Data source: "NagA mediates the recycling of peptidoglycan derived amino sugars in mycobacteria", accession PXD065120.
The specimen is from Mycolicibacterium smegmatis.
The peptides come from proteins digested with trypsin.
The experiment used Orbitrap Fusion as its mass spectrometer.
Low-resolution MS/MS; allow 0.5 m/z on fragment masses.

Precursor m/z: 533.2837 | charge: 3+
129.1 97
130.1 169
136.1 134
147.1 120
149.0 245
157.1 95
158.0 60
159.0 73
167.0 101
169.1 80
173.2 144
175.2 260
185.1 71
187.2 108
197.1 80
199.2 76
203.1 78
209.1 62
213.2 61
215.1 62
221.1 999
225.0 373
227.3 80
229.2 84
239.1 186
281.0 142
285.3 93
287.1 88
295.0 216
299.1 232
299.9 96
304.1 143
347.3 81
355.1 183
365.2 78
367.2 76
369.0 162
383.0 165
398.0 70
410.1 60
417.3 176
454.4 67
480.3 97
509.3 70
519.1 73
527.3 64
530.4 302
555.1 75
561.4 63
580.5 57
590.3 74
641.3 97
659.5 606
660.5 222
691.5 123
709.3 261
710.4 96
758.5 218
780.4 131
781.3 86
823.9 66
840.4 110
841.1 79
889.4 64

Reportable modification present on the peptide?
No, none.

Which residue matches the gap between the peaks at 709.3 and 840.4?
Measured gap 131.1 versus residue mass 131.0: a match to methionine (M).

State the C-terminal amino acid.
The residue is arginine (R).

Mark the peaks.
y1 +R at 175.2, y2 +E at 304.1, y3 +I at 417.3, y3(2+) at 209.1, y4 +L at 530.4, y5 +E at 659.5, y6 +V at 758.5, y7 +M at 889.4, y8(2+) +Q at 509.3, b2 +AT at 173.2, b4 +GH at 367.2, b5 +I at 480.3, b7 +TQ at 709.3, b7(2+) at 355.1, b8 +M at 840.4, y2-17 at 287.1, y5+i at 660.5, b7+i at 710.4

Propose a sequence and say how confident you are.
ATGHITQMVELIER
Confidence: near certain
Competing matches: none close

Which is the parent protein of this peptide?
Cysteine--tRNA ligase (cysS, A0R558), residues 128 to 141.